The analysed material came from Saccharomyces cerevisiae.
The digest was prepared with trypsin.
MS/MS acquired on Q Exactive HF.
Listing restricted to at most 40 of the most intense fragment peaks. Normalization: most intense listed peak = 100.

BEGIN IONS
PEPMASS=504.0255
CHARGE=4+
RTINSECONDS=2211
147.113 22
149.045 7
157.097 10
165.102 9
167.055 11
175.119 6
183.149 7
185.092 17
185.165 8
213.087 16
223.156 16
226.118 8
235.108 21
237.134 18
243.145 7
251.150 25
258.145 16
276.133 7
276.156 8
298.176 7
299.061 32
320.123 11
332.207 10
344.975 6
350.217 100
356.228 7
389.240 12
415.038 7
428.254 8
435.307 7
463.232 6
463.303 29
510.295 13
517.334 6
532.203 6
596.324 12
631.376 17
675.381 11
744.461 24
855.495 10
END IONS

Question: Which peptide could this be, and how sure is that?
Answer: LVHIPDFGDFQLNKIEK, 98%

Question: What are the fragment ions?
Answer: y1 147.113; PD-CO internal 185.092; a2 185.165; PD internal 213.087; HI-CO internal 223.156; VH internal 237.134; NK internal 243.145; HI internal 251.150; y2-H2O 258.145; FQ internal 276.133; y2 276.156; DFG internal 320.123; b3-H2O 332.207; b3 350.217; LNK internal 356.228; y3 389.240; y7-NH3++ 428.254; a4 435.307; HIPD internal 463.232; b4 463.303; y8++ 510.295; y4 517.334; PDFGD internal 532.203; y10++ 596.324; y5 631.376; b6 675.381; y6 744.461; y7-NH3 855.495

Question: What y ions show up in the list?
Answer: y1, y2, y3, y4, y5, y6, y8 and y10.

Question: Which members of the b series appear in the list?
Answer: b3, b4 and b6.

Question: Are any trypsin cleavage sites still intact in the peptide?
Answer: 1 in total, after K14.

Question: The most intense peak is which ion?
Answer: The peak at m/z 350.217 is the ion b3, which here means the first 3 residues (LVH), charge 1+.